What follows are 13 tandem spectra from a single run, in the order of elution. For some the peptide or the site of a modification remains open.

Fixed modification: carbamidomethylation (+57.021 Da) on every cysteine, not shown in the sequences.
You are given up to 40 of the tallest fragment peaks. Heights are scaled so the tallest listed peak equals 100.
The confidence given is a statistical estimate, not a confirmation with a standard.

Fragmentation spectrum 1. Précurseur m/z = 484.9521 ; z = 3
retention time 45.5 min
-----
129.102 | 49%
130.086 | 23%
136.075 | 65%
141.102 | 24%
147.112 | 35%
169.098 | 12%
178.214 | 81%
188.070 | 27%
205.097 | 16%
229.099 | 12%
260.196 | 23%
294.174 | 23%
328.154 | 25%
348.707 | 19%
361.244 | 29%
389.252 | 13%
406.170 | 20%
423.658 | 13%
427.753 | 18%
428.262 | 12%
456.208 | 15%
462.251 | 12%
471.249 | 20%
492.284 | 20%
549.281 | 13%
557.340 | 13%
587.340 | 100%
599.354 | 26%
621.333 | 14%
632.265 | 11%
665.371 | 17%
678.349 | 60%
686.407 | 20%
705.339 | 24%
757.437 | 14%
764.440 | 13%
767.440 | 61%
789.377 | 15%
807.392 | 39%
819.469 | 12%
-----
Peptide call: K(+114.04)KEVPAVPETLK, moderate, 65%; alternatively KK(+114.04)EVPAVPETLK, very low, 35%
The doubt is over which residue is modified.
What each peak is for the leading candidate:
ion	m/z
y1-H2O	129.10
y1-NH3	130.09
y1	147.11
y2	260.20
y5^2	294.17
b5^2	348.71
y3	361.24
y8^2	427.75
y5	587.34
b4	599.35
y6	686.41
b6	767.44

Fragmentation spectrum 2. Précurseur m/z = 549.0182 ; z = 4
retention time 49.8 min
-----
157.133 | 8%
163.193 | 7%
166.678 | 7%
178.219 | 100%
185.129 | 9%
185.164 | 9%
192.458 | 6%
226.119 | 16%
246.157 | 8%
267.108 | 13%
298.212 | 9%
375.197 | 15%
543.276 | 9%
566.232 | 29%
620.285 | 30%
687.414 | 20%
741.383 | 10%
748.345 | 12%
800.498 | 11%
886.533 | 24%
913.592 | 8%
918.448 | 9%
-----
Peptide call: HEANNPQLK(+114.04)EGLQNMEAR, high, 90%
Molecular formula: C89H145N31O32S
Mass error: +2.0 ppm
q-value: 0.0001
What each peak is:
ion	m/z
y2	246.16
b2	267.11
y3	375.20
y13^3	543.28
b5	566.23
y5	620.29
y6	748.35
y8	918.45

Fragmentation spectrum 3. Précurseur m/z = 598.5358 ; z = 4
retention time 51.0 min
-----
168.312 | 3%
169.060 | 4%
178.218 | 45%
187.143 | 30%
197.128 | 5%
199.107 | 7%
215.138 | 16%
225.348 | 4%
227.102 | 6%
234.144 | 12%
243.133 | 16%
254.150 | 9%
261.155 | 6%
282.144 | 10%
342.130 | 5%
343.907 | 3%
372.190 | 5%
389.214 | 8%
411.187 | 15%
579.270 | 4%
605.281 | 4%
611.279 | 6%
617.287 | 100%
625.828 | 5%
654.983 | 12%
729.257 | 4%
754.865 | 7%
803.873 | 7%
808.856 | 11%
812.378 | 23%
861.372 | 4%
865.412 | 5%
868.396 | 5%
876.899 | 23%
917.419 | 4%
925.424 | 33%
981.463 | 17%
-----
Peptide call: EGLELPEDEEEKKK(+114.04)MEESK, moderate, 65%; alternatively EGLELPEDEEEK(+114.04)KKMEESK, very low, 10%; alternatively EGLELPEDEEEKK(+114.04)KMEESK, very low, 10%; alternatively anything else, very low, 15%
The doubt is over which residue is modified.
What each peak is for the leading candidate:
ion	m/z
b2-H2O	169.06
int PE-CO	199.11
int LE-CO	215.14
int PE	227.10
y2	234.14
int LE	243.13
b3-H2O	282.14
int PED	342.13
b4-H2O	411.19
y14^3	617.29
y9^2	625.83
y15^3	654.98
int PEDEEE	729.26
y11^2	754.87
y12-NH3^2	803.87
y12^2	812.38
y6	865.41
y13^2	876.90
y14^2	925.42

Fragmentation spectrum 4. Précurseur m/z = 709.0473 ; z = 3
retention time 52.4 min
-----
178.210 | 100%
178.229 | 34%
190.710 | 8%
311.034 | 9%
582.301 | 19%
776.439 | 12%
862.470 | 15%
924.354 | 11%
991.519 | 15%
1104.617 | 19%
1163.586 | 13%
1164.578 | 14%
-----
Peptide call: LNHVAAGLVSPSLK(+114.04)SDTSSK, low, 50%; alternatively LNHVAAGLVSPSLKSDTSSK(+114.04), very low, 5%; alternatively anything else, low, 45%
The doubt is over which residue is modified.
What each peak is for the leading candidate:
ion	m/z
y10^2	582.30
b8	776.44
y10	1163.59

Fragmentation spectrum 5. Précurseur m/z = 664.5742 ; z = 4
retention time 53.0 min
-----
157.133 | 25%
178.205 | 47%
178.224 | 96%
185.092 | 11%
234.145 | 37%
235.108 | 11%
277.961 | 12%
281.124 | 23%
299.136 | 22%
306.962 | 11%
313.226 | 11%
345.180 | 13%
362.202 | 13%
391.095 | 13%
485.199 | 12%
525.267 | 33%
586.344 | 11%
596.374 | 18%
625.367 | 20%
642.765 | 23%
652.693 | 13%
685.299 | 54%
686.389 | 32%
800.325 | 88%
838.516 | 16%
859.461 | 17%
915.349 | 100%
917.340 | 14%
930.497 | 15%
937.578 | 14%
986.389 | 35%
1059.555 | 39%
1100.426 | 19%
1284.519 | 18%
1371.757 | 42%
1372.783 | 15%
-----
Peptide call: ALKPSVK(+114.04)VYAAEPSNADDCYQSK, very high, 98%
Molecular formula: C114H179N31O40S
Mass error: +1.2 ppm
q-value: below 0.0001
What each peak is:
ion	m/z
a2	157.13
int PS	185.09
y2	234.15
int YA	235.11
int PSN-H2O	281.12
int PSN	299.14
b3	313.23
y3-NH3	345.18
y3	362.20
int DDC	391.10
int PSNAD	485.20
y4	525.27
b10^2	586.34
b6	596.37
int PSVK(+114.04)V	625.37
y11^2	642.77
y5	685.30
b12^2	686.39
y6	800.33
b7	838.52
y7	915.35
b8	937.58
y8	986.39
y9	1100.43
y11	1284.52
b12	1371.76

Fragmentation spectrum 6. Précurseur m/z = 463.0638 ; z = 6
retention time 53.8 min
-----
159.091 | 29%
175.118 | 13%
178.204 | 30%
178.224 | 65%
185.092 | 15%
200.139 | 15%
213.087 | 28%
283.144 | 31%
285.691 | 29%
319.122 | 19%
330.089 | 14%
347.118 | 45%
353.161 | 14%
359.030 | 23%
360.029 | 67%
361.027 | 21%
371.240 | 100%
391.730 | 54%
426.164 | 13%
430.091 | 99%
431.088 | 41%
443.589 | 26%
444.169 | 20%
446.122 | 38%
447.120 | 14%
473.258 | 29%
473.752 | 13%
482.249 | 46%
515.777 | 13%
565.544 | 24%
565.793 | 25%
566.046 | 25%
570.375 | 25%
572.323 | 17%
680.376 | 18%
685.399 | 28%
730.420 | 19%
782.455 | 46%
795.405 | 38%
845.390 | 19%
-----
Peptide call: WCPAPDCHHVVK(+114.04)VQYPDAKPVR, high, 90%
Molecular formula: C123H185N37O33S2
Mass error: +0.5 ppm
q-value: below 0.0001
What each peak is:
ion	m/z
immonium W	159.09
y1	175.12
y5^2	285.69
a2	319.12
b2	347.12
y3	371.24
y7^2	391.73
b3-H2O	426.16
b3	444.17
y8^2	473.26
y5	570.38
y6	685.40
y7	782.46

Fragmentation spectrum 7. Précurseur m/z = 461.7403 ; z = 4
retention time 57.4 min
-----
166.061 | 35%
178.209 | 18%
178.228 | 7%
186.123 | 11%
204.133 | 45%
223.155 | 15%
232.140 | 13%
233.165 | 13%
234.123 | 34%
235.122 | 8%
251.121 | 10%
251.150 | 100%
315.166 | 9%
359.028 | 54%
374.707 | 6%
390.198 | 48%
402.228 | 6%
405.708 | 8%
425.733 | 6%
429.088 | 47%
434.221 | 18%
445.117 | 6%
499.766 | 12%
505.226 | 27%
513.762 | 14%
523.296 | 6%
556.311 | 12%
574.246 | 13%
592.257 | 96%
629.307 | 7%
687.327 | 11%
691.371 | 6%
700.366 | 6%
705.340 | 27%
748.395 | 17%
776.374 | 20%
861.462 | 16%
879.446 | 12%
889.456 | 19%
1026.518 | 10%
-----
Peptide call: IHPTGK(+114.04)MFILSDGEGK, very high, 99%
Molecular formula: C81H130N22O25S
Mass error: +1.2 ppm
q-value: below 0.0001
What each peak is:
ion	m/z
y2-H2O	186.12
y2	204.13
a2	223.16
b2	251.15
y3-H2O	315.17
b6^2	374.71
y4	390.20
y5	505.23
b8^2	513.76
y6-H2O	574.25
y6	592.26
int PTGK(+114.04)M	629.31
y7-H2O	687.33
y7	705.34
int PTGK(+114.04)MF	776.37
b7	879.45
b8	1026.52

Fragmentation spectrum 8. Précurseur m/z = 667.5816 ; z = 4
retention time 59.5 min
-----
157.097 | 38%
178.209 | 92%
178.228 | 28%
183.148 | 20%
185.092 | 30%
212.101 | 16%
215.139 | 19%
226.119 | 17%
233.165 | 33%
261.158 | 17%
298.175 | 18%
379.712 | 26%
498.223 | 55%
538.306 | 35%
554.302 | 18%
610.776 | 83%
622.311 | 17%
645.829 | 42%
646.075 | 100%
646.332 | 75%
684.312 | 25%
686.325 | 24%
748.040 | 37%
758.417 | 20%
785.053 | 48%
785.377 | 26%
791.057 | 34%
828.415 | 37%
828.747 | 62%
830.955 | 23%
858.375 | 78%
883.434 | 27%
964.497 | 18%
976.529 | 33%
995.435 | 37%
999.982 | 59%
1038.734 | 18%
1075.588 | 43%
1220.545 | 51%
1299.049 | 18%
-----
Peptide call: SPLEK(+114.04)PHNGLLFPQHGDYQYGR, high, 90%
Molecular formula: C120H175N35O35
Mass error: -0.6 ppm
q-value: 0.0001
What each peak is:
ion	m/z
a2	157.10
b2	185.09
b3	298.18
y8^2	498.22
y10^2	610.78
y21^4	645.83
y21^4 iso1	646.08
y11^2	684.31
y5	686.33
y20^3	828.42
y20^3 iso1	828.75
y7	858.38
y8	995.44
y17^2	999.98
y10	1220.55

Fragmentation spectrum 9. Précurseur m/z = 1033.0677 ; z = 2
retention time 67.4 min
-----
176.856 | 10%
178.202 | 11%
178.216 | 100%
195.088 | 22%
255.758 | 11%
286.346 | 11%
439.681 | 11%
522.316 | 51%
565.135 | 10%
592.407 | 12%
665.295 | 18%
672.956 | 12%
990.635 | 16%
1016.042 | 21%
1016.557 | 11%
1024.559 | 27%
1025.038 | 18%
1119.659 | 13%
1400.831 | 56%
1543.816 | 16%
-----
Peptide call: GHLENNPALEK(+114.04)LLPHIR, high, 90%
Molecular formula: C91H149N29O26
Mass error: -1.0 ppm
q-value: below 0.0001
What each peak is:
ion	m/z
b2	195.09
y4	522.32
b6	665.30
y7	990.64
prec-NH3^2	1024.56
y8	1119.66
y11	1400.83
b13	1543.82

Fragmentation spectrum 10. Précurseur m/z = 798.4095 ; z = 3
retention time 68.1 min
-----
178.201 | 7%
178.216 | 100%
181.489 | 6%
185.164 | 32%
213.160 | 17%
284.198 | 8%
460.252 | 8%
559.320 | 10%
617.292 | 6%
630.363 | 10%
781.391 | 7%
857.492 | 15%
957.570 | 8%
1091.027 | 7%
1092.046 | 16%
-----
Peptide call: VIATFTCSGEK(+114.04)EVNLAVQNAK, high, 90%
Molecular formula: C102H169N29O35S
Mass error: +0.4 ppm
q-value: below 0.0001
What each peak is:
ion	m/z
a2	185.16
b2	213.16
b3	284.20
y4	460.25
y5	559.32
y6	630.36
y8	857.49
y19^2	1091.03

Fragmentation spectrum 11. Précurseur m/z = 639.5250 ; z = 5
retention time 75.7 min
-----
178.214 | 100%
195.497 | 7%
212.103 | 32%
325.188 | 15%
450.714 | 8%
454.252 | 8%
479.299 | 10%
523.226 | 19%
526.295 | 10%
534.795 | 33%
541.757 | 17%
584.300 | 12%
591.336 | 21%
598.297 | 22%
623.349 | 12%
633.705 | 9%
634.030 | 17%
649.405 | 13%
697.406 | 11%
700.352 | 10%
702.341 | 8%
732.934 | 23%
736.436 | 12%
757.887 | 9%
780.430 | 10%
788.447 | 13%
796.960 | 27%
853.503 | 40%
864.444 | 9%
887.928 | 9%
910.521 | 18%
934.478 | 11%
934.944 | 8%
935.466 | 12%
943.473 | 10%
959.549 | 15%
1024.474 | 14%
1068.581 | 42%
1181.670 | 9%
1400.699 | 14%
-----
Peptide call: HAAENPGKYNILGTNTIMDK(+114.04)MMVAGFKK, high, 90%
Molecular formula: C139H225N39O41S3
Mass error: +0.1 ppm
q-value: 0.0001
What each peak is:
ion	m/z
y4	479.30
b5	523.23
b10^2	541.76
b11^2	598.30
y6	649.41
y11^2	700.35
y14^2	864.44
y16-H2O^2	934.48
y16^2	943.47

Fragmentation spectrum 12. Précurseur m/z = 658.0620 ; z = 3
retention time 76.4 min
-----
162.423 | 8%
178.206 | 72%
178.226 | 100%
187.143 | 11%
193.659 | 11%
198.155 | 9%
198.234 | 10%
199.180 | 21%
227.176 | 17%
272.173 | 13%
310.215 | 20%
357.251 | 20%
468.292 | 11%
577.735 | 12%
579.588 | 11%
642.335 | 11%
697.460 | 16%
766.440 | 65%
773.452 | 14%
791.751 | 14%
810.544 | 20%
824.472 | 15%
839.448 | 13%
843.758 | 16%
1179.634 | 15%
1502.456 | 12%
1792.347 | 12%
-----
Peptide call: IITIPAALQQVK(+114.04)NPVPR, high, 90%
Molecular formula: C89H154N26O24
Mass error: +0.6 ppm
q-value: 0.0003
What each peak is:
ion	m/z
a2	199.18
b2	227.18
y2	272.17
b3-H2O	310.22
y4	468.29
y13^2	766.44
y6	824.47

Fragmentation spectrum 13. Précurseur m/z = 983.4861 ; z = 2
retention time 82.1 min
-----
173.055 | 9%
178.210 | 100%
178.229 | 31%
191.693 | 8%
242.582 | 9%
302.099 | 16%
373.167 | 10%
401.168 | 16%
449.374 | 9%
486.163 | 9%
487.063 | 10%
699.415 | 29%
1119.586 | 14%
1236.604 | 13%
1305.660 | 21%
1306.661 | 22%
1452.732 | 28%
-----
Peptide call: GDEVIFGEFSWPK(+114.04)NVK, high, 85%; alternatively anything else, very low, 15%
Molecular formula: C91H132N22O27
Mass error: -2.8 ppm
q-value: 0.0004
What each peak is:
ion	m/z
b2	173.06
b3	302.10
b4	401.17
y5	699.42
y8	1119.59
y10	1305.66
y10 iso1	1306.66
y11	1452.73

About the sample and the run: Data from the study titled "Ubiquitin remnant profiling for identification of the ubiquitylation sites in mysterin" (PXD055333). Sample source (organism): Homo sapiens. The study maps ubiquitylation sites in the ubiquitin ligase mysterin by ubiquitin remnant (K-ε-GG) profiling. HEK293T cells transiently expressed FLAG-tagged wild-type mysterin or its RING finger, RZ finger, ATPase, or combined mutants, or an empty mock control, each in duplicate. Sample details: strain: HEK293T; material: cells; genotype: mysterin RING finger mutant (H4014N) overexpression; extract: K-ε-GG ubiquitin remnant peptide enrichment. Digest: trypsin. Instrument: Orbitrap Fusion Lumos, HCD.